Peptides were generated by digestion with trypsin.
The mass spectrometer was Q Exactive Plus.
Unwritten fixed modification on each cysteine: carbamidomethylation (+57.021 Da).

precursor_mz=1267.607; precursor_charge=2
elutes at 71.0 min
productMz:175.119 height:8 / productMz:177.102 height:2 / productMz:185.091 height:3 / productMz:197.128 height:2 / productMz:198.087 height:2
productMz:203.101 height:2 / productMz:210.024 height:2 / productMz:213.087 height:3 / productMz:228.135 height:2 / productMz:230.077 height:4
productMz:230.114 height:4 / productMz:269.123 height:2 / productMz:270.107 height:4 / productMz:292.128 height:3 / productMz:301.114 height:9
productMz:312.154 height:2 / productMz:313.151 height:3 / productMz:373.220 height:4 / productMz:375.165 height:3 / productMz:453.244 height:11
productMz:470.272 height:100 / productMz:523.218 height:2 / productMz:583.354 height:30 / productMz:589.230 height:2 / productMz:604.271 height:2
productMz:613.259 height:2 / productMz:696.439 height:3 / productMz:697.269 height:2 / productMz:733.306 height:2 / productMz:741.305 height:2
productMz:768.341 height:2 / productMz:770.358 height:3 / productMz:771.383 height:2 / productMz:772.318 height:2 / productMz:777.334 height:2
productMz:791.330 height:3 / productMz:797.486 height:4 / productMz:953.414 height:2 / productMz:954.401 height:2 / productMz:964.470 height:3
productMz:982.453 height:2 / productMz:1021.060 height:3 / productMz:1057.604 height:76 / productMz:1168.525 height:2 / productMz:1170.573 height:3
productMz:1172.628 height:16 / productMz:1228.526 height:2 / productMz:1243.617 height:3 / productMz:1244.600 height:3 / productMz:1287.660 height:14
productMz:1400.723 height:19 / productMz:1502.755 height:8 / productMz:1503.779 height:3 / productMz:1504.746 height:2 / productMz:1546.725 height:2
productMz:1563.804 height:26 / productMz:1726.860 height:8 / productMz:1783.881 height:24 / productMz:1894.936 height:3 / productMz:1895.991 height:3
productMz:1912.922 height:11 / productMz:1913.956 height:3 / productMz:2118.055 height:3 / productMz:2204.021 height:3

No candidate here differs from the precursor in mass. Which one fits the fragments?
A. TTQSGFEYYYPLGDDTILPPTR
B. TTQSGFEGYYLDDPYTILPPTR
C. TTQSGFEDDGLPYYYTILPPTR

Option: B; peptide: TTQSGFEGYYLDDPYTILPPTR. Matched b and y ions per candidate: 10 for A, 16 for B and 10 for C.

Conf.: confident
Fragment matches: 175.119 y1, 185.091 b2-H2O, 203.101 b2, 213.087 internal DP, 230.114 internal TQ, 292.128 internal SGF, 313.151 b3-H2O, 373.220 y3, 453.244 y4-NH3, 470.272 y4, 583.354 y5, 604.271 b6-H2O, 696.439 y6, 733.306 b7-H2O, 791.330 b8-NH3, 797.486 y7, 1057.604 y9, 1172.628 y10, 1287.660 y11, 1400.723 y12, 1563.804 y13, 1726.860 y14, 1783.881 y15, 1894.936 y16-H2O, 1912.922 y16, 2204.021 y19